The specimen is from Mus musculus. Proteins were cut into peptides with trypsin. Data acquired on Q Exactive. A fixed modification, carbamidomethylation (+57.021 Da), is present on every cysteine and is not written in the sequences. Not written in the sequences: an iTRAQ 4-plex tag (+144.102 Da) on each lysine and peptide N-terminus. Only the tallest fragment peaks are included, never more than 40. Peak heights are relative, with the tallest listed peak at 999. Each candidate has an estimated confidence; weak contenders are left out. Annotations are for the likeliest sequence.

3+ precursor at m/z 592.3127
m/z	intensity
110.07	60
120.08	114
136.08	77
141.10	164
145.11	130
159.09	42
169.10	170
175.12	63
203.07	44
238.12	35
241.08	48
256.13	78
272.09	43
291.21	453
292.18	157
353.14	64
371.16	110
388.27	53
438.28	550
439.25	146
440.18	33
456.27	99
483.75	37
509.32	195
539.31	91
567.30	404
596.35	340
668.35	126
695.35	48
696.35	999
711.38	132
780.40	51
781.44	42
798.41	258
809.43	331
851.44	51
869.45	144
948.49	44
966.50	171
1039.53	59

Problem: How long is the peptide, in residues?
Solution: A total of 13 residues.

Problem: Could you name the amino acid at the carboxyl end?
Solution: K, that is, lysine.

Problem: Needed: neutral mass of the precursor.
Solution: Take the m/z, subtract 1.00728, multiply what remains by 3, and you get 1773.916 Da.

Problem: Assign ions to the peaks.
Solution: 291.21 (y1 +K) | 438.28 (y2 +F) | 509.32 (y3 +A) | 596.35 (y4 +S) | 711.38 (y5 +D) | 798.41 (y6 +S) | 869.45 (y7 +A) | 966.50 (y8 +P) | 483.75 (y8 2+) | 292.18 (b1 +F) | 439.25 (b2 +F) | 567.30 (b3 +Q) | 696.35 (b4 +E) | 809.43 (b5 +L) | 780.40 (y6-H2O) | 851.44 (y7-H2O) | 948.49 (y8-H2O) | 539.31 (a3) | 668.35 (a4) | 781.44 (a5) | 141.10 (int PA-CO) | 169.10 (int PA) | 203.07 (int SD) | 238.12 (int PAS-H2O) | 256.13 (int PAS) | 371.16 (int PASD) | 120.08 (F immonium) | 145.11 (cleaved tag)

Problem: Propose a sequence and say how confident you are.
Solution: FFQELPASDSAFK
Assignment confidence: very strong

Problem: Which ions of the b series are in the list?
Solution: b1, b2, b3, b4 and b5.